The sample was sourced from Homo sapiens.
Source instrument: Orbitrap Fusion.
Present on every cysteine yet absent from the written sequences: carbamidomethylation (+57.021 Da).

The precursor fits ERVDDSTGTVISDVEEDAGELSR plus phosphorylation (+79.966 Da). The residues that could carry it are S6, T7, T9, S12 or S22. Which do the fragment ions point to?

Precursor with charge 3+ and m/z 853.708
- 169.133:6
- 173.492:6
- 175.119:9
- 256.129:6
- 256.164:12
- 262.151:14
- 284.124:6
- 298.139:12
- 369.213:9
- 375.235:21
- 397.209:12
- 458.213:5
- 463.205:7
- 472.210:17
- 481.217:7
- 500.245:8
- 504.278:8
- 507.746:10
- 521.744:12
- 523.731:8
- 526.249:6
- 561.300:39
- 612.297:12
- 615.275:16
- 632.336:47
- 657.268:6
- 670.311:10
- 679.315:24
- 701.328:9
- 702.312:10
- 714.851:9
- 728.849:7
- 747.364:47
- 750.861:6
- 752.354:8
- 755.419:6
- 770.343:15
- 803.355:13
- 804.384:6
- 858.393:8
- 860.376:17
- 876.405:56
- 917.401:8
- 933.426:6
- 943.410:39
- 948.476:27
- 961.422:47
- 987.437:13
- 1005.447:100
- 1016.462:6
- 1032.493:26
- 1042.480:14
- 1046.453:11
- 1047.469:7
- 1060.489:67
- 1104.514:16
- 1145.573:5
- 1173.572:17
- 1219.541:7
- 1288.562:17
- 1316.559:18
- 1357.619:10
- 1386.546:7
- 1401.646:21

The evidence from b(9)+ at 961.422, b(10)+ at 1060.489 and b(11)+ at 1173.572 fits S12 and not T9. What is seen for b(9)+ at 961.422, b(10)+ at 1060.489 and b(11)+ at 1173.572 fits S12 and does not fit T7. The fragment evidence, b(9)+ at 961.422, b(10)+ at 1060.489 and b(11)+ at 1173.572, agrees with S12 but not with S6. Localized to S12: ERVDDSTGTVIS(ph)DVEEDAGELSR.

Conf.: firm, 99%
Peak labels:
y(1)+ 175.12
y(2)+ 262.15
y(3)+ 375.24
y(4)+ 504.28
y(5)+ 561.30
y(6)+ 632.34
y(7)+ 747.36
y(8)+ 876.41
y(9)+ 1005.45
y(10)+ 1104.51
y(11)+ 1219.54
y(12)+ 1386.55
b(4)+ 500.25
b(5)+ 615.28
b(6)+ 702.31
b(7)+ 803.36
b(8)+ 860.38
b(9)+ 961.42
b(9)++ 481.22
b(10)+ 1060.49
b(11)+ 1173.57
y(8)-H2O+ 858.39
y(9)-H2O+ 987.44
y(12)-H3PO4+ 1288.56
y(13)-H3PO4+ 1401.65
y(13)-H3PO4++ 701.33
y(14)-H3PO4++ 750.86
b(9)-H2O+ 943.41
b(9)-H2O++ 472.21
b(10)-H2O+ 1042.48
b(10)-H2O++ 521.74
b(13)-H3PO4+ 1357.62
b(13)-H3PO4++ 679.32
b(14)-H3PO4++ 728.85
a(9)+ 933.43
a(10)+ 1032.49
a(11)+ 1145.57